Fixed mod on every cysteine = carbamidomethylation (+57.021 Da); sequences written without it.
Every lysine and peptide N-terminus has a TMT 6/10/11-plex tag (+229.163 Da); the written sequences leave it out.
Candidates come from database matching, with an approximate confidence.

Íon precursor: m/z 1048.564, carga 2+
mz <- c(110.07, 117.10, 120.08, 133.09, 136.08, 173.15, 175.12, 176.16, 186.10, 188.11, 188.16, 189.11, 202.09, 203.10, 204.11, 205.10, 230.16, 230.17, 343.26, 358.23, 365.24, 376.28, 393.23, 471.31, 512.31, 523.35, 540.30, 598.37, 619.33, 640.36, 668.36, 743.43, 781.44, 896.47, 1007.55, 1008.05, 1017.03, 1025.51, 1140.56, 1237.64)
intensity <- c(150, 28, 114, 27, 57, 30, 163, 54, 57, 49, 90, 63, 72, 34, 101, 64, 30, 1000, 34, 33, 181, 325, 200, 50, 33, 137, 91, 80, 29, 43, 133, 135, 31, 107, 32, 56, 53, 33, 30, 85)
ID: YFQLDENTIGYFK, 0.99
Modifications: only the fixed ones
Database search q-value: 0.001
Protein: Pleckstrin homology domain-containing family A member 1 (Plekha1, Q8BUL6)
Measured neutral mass: 2095.113 Da
Order not shown by the fragments: N7-I9, G10-Y11
Matched peaks: 376.28 y1, 523.35 y2, 743.43 y4, 393.23 b1, 540.30 b2, 668.36 b3, 781.44 b4, 896.47 b5, 1025.51 b6, 365.24 a1, 512.31 a2, 640.36 a3, 120.08 imm(F), 136.08 imm(Y), 230.17 cleaved tag

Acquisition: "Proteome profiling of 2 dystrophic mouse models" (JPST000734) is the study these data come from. Sample from Mus musculus. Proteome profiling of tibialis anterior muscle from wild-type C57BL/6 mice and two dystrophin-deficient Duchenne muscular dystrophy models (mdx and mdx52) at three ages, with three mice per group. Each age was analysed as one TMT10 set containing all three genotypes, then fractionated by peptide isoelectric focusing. Sample conditions: strain: C57BL/6 background; material: tibialis anterior muscle; health: mixed: healthy and Duchenne muscular dystrophy models; time: 80 weeks of age; multiplexed genotypes: wild type, mdx, mdx52 (3 mice each); fraction: IEF fraction 41. Digestion was done with trypsin. The measurements used Q Exactive as the mass spectrometer and HCD for fragmentation.